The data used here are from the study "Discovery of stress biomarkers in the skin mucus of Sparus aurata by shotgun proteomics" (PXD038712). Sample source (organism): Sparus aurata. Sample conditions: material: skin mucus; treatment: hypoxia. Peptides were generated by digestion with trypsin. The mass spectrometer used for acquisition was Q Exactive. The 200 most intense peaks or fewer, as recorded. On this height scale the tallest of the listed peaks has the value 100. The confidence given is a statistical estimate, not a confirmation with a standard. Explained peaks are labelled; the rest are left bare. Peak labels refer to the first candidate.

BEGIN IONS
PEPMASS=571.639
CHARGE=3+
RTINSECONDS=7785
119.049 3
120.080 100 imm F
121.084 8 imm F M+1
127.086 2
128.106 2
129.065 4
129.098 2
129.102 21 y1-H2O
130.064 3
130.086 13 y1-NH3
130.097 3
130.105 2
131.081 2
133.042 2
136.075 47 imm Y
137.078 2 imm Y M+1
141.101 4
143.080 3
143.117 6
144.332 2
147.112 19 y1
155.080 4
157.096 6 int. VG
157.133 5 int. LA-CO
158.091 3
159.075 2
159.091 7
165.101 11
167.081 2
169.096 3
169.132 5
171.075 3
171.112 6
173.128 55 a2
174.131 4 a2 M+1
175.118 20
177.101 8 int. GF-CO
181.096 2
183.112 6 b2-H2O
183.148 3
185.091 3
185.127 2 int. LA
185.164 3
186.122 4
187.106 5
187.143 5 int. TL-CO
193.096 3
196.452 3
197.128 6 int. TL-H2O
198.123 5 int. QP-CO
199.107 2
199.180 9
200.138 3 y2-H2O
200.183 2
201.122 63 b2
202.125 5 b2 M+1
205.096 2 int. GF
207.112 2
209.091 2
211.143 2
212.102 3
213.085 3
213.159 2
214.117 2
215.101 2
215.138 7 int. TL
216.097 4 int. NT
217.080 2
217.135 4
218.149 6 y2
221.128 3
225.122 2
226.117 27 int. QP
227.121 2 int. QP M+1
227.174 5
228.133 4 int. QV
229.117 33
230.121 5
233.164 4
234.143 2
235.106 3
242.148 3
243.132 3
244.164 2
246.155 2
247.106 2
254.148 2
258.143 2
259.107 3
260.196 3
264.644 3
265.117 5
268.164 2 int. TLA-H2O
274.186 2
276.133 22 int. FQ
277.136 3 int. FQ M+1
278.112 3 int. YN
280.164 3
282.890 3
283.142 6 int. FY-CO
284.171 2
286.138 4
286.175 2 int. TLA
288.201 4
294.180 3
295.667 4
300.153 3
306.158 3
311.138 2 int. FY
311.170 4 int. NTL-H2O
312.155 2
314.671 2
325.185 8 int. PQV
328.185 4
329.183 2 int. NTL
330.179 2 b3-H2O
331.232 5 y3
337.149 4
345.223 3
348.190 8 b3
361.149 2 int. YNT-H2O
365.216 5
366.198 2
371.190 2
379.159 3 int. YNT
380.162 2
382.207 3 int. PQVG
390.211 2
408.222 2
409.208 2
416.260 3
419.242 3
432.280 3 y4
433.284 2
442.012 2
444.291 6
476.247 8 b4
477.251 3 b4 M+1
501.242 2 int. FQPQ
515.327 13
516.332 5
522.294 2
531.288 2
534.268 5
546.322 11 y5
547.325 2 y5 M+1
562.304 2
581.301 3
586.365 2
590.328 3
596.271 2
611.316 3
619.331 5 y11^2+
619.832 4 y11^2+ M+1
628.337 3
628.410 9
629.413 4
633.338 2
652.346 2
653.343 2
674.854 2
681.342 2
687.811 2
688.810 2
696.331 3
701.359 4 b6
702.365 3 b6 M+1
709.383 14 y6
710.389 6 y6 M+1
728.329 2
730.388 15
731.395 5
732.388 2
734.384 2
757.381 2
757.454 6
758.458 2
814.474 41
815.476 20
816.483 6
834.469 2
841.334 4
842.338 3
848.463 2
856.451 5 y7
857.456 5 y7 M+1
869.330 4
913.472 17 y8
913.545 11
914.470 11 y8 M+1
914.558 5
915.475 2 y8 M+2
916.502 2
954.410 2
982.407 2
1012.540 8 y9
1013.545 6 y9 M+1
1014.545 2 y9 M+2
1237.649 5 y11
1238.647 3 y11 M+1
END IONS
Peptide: SLFQPQVGFYNTLAK 0.99
Formula: C81H121N19O22
Calculated monoisotopic mass: 1711.8934 Da
Intensity explained: 54%
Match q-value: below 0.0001
Protein match: SEC24 homolog C, COPII coat complex component (sec24c, A0A671WJJ9)
Residues: 834-848
Protein's organism: Sparus aurata
Stretches of unproven order: S1-L2, P5-Q6